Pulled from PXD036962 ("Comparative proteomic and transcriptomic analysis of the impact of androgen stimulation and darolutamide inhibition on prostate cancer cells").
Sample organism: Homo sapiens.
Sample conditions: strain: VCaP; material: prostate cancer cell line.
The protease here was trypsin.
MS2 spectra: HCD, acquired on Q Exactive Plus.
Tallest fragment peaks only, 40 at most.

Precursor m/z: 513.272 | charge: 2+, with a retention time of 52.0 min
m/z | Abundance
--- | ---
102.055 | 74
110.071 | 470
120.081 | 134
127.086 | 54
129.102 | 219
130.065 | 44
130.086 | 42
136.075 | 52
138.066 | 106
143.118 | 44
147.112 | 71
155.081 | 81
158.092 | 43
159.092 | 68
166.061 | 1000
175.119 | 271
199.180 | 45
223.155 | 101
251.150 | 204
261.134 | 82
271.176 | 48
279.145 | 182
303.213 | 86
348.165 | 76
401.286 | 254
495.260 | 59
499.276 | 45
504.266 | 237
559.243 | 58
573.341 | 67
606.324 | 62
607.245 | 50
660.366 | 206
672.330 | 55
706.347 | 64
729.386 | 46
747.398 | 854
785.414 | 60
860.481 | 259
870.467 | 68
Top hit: [Formyl]-HLSSGDLLR
Conf.: fairly high, 90%
Modifications: formylation on the N-terminus; Elemental formula: C43H72N14O15; Bonds covered: 5 of 8; Precursor neutral mass: 1024.529 Da; Order not shown by the fragments: S4-D6
Matched peaks: 175.119 = y1, 401.286 = y3, 660.366 = y6, 747.398 = y7, 860.481 = y8, 166.061 = b1, 279.145 = b2, 158.092 = y1-NH3, 271.176 = y2-NH3, 729.386 = y7-H2O, 261.134 = b2-H2O, 348.165 = b3-H2O, 607.245 = b6-H2O, 138.066 = a1, 251.150 = a2, 504.266 = prec-H2O 2+, 110.071 = Imm-H